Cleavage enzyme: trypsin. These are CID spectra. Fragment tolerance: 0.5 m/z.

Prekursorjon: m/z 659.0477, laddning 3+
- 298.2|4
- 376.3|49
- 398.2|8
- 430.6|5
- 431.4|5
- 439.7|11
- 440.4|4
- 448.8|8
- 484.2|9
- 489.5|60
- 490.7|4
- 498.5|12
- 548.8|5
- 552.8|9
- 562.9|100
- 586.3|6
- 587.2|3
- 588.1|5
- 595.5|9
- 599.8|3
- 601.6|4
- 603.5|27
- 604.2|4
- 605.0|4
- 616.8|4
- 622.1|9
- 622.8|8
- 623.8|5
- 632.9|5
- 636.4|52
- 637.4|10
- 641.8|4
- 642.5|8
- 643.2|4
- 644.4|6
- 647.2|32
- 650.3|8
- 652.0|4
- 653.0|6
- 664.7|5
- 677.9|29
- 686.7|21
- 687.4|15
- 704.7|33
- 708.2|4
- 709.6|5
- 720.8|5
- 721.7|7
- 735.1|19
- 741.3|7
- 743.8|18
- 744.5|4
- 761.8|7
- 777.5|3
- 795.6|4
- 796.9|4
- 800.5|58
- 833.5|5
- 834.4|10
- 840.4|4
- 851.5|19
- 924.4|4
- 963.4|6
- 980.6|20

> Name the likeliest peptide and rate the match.
[TMT6plex]-DLHISTVEFTNLK[TMT6plex]
Estimated confidence: very strong, 99%

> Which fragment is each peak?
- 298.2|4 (unassigned)
- 376.3|49 (y1+)
- 398.2|8 (b5++)
- 430.6|5 (unassigned)
- 431.4|5 (unassigned)
- 439.7|11 (b6-H2O++)
- 440.4|4 (unassigned)
- 448.8|8 (b6++)
- 484.2|9 (unassigned)
- 489.5|60 (y2+)
- 490.7|4 (unassigned)
- 498.5|12 (b7++)
- 548.8|5 (unassigned)
- 552.8|9 (unassigned)
- 562.9|100 (b8++)
- 586.3|6 (unassigned)
- 587.2|3 (unassigned)
- 588.1|5 (unassigned)
- 595.5|9 (b3+)
- 599.8|3 (unassigned)
- 601.6|4 (unassigned)
- 603.5|27 (y3+)
- 604.2|4 (unassigned)
- 605.0|4 (unassigned)
- 616.8|4 (unassigned)
- 622.1|9 (unassigned)
- 622.8|8 (unassigned)
- 623.8|5 (unassigned)
- 632.9|5 (unassigned)
- 636.4|52 (b9++)
- 637.4|10 (unassigned)
- 641.8|4 (unassigned)
- 642.5|8 (unassigned)
- 643.2|4 (unassigned)
- 644.4|6 (unassigned)
- 647.2|32 (unassigned)
- 650.3|8 (unassigned)
- 652.0|4 (unassigned)
- 653.0|6 (unassigned)
- 664.7|5 (unassigned)
- 677.9|29 (b10-H2O++)
- 686.7|21 (unassigned)
- 687.4|15 (unassigned)
- 704.7|33 (unassigned)
- 708.2|4 (unassigned)
- 709.6|5 (unassigned)
- 720.8|5 (unassigned)
- 721.7|7 (unassigned)
- 735.1|19 (b11-H2O++)
- 741.3|7 (unassigned)
- 743.8|18 (b11++)
- 744.5|4 (unassigned)
- 761.8|7 (unassigned)
- 777.5|3 (b5-H2O+)
- 795.6|4 (b5+)
- 796.9|4 (unassigned)
- 800.5|58 (b12++)
- 833.5|5 (y5-H2O+)
- 834.4|10 (unassigned)
- 840.4|4 (unassigned)
- 851.5|19 (y5+)
- 924.4|4 (unassigned)
- 963.4|6 (unassigned)
- 980.6|20 (y6+)